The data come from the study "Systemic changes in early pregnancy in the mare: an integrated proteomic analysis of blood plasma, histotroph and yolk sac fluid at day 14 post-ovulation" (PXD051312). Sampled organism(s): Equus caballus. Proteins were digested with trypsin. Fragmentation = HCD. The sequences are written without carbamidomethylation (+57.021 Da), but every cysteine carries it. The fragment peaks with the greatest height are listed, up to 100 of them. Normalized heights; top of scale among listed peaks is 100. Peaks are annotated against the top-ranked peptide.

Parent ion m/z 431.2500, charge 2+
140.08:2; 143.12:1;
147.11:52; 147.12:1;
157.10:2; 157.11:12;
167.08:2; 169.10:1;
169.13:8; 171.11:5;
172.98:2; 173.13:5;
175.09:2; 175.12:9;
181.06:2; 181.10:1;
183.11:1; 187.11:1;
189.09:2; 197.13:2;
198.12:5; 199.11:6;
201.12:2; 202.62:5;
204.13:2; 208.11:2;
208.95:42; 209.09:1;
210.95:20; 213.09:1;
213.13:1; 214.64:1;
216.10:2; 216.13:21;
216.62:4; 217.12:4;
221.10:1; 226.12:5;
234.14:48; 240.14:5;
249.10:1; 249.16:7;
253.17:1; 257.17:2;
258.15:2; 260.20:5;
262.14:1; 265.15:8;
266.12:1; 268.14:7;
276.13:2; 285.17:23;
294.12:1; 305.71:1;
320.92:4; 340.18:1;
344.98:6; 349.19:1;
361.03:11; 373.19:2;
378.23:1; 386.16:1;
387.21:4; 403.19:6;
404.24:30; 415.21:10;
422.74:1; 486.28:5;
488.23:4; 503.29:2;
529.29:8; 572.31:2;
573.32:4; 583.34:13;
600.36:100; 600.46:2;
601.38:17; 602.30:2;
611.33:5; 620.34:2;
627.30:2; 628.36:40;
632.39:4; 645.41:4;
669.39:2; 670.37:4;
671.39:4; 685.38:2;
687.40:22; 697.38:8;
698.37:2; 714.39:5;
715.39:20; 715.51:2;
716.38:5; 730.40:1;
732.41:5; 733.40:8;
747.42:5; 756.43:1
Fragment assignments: 147.11 -> y(1) +K; 234.14 -> y(2) +S; 285.17 -> b(2) +RQ; 529.29 -> b(4) +FP; 265.15 -> b(4) 2+; 628.36 -> b(5) +V; 715.39 -> b(6) +S; 216.13 -> y(2)-H2O; 217.12 -> y(2)-NH3; 268.14 -> b(2)-NH3; 415.21 -> b(3)-NH3; 611.33 -> b(5)-NH3; 697.38 -> b(6)-H2O; 257.17 -> a(2); 404.24 -> a(3); 600.36 -> a(5); 687.40 -> a(6); 422.74 -> p-NH3 2+; 169.10 -> int. VS-H2O; 169.13 -> int. PV-CO; 187.11 -> int. VS; 197.13 -> int. PV; 276.13 -> int. QF; 373.19 -> int. QFP
Shortlist:
1) RQFPVSK | 80%
2) other | 20%
Precursor neutral mass: 860.485 Da